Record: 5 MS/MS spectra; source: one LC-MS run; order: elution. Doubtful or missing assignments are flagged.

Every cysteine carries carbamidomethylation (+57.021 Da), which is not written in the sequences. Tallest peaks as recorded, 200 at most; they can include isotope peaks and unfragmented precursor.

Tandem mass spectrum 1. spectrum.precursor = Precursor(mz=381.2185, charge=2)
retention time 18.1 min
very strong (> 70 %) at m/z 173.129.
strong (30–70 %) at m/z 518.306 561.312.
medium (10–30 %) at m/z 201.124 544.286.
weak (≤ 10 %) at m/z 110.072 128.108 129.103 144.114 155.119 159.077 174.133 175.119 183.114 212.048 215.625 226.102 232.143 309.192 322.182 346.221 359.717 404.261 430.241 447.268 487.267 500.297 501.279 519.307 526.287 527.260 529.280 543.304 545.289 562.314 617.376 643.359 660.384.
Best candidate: TVNGKSR
ID confidence: 80%
Peak labels: 173.129 -> a2; 561.312 -> y5; 544.286 -> y5-NH3; 201.124 -> b2; 447.268 -> y4; 175.119 -> y1; 430.241 -> y4-NH3; 562.314 -> y5 13C; 660.384 -> y6; 543.304 -> y5-H2O; 643.359 -> y6-NH3; 215.625 -> y4-NH3++; 174.133 -> a2 13C; 545.289 -> y5-NH3 13C; 322.182 -> y6-NH3++; 183.114 -> b2-H2O

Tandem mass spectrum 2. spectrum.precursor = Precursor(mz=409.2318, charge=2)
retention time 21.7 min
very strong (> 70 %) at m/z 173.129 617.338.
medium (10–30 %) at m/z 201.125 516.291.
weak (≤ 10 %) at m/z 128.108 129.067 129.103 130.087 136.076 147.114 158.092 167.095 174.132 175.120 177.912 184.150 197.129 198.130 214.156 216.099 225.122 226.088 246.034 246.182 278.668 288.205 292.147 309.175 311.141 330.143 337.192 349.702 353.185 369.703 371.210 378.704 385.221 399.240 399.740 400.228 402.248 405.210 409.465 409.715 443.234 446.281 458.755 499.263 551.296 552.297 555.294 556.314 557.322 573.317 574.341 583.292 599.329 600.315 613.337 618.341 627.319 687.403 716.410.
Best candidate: TVTNNLR
ID confidence: 98%
Modifications: none
Calculated mass: 816.4454 Da
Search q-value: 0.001
Residues the ladder does not order: none
Peak labels: 617.338 -> y5; 173.129 -> a2; 201.125 -> b2; 516.291 -> y4; 175.120 -> y1; 618.341 -> y5 13C; 716.410 -> y6; 600.315 -> y5-NH3; 402.248 -> y3; 599.329 -> y5-H2O; 216.099 -> internal TN; 400.228 -> prec-H2O++; 499.263 -> y4-NH3; 385.221 -> y3-NH3; 349.702 -> y6-H2O++; 174.132 -> a2 13C; 330.143 -> internal TNN; 288.205 -> y2; 158.092 -> y1-NH3; 309.175 -> y5++

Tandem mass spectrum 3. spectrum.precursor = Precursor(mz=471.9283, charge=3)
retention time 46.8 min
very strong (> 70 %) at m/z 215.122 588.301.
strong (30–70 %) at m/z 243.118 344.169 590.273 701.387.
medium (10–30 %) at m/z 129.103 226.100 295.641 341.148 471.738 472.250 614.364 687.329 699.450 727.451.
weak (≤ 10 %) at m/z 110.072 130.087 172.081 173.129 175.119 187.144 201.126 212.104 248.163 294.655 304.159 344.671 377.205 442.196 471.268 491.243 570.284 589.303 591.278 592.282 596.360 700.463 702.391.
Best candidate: SIRGLSLPPACSR
ID confidence: 90%
Modifications: only the fixed ones
Calculated mass: 1412.7558 Da
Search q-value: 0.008
Residues the ladder does not order: S1-I2, R3-S6, P9-S12
Peak labels: 590.273 -> y5; 344.169 -> y6++; 727.451 -> b7; 295.641 -> y5++; 687.329 -> y6; 614.364 -> b6; 344.671 -> y6++ 13C; 175.119 -> y1; 173.129 -> a2; 591.278 -> y5 13C; 201.126 -> b2; 596.360 -> b6-H2O

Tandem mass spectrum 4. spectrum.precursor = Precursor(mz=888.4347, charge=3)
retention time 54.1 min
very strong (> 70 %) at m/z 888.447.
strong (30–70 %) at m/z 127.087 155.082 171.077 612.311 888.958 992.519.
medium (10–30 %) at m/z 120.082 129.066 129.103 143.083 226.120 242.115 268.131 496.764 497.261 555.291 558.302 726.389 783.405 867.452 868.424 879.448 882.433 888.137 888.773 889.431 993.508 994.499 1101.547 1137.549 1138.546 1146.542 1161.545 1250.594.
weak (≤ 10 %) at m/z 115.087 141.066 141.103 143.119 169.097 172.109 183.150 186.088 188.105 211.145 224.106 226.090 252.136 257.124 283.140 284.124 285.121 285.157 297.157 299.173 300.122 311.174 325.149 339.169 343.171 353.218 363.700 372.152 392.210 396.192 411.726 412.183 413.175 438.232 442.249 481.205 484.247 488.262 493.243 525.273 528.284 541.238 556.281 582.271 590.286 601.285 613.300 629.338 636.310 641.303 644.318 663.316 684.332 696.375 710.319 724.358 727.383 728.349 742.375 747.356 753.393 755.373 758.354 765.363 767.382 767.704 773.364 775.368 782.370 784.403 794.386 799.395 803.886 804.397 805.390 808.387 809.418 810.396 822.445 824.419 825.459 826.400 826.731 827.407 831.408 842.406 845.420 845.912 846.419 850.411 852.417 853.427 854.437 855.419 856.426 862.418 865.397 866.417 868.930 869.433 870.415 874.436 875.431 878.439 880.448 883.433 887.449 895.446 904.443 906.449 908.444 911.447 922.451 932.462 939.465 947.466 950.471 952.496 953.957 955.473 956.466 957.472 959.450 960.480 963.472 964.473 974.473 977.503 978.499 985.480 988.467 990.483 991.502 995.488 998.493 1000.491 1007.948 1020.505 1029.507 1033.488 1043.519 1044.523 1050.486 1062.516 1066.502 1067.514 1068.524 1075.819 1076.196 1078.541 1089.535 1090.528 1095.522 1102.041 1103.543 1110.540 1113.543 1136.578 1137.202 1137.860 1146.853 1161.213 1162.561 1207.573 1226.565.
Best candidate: not identified

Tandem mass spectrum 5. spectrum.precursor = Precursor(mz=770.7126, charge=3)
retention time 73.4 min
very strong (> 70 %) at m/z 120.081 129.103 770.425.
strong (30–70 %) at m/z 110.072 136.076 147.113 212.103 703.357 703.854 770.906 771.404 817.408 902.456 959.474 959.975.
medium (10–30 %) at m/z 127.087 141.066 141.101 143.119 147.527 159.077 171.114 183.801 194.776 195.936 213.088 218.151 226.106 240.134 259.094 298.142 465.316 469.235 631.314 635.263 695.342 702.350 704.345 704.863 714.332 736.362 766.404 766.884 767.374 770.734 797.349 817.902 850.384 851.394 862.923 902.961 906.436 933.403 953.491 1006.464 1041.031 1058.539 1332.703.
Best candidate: ASAYNGLTEAEEEELRSELAK
ID confidence: 90%
Modifications: none
Calculated mass: 2309.1023 Da
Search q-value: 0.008
Residues the ladder does not order: A1-S2, A3-Y4, G6-L7, A10-L19
Peak labels: 129.103 -> y1-H2O; 136.076 -> immonium Y; 817.408 -> y14++; 959.474 -> y17++; 212.103 -> b3-H2O; 959.975 -> y17++ 13C; 902.456 -> y16++; 147.113 -> y1; 902.961 -> y16++ 13C; 817.902 -> y14++ 13C; 218.151 -> y2; 766.884 -> y13++; 702.350 -> y12++; 159.077 -> b2; 141.066 -> b2-H2O

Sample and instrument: The study covers Anolis carolinensis and Pogona vitticeps. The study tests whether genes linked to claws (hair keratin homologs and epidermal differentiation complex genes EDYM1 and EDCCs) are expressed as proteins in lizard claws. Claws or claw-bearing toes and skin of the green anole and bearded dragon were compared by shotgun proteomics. The sample: material: back skin. The protease used was trypsin. Spectra were acquired by HCD fragmentation; the instrument was Orbitrap Exploris 480.